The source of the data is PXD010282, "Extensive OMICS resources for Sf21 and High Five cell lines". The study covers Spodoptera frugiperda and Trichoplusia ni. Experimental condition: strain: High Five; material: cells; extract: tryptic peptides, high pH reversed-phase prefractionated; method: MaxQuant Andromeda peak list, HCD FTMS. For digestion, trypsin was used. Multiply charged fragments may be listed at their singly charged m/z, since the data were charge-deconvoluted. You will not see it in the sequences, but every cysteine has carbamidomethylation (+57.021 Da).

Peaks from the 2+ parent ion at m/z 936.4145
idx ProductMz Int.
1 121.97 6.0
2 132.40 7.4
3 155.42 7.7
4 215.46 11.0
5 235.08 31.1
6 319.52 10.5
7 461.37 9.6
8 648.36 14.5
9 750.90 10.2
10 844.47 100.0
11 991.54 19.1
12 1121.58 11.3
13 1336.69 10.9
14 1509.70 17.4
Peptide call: M[Oxidation]SEDGSEEFPVSDSVIK
ID confidence: very likely
Modified residues: oxidation on M1
Formula: C78H122N18O33S
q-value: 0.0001
From protein: Fanconi anemia group D2 protein (LOC113492902, A0A7E5VDV2)
Position in protein: 103-119
Protein's organism: Trichoplusia ni
Precursor neutral mass: 1870.814 Da
Residues whose order the peaks leave open: M1-S2, E3-E8, P10-V11, S12-K17
Fragment annotation: y6 (648.36), y8 (844.47), y9 (991.54), b2 (235.08)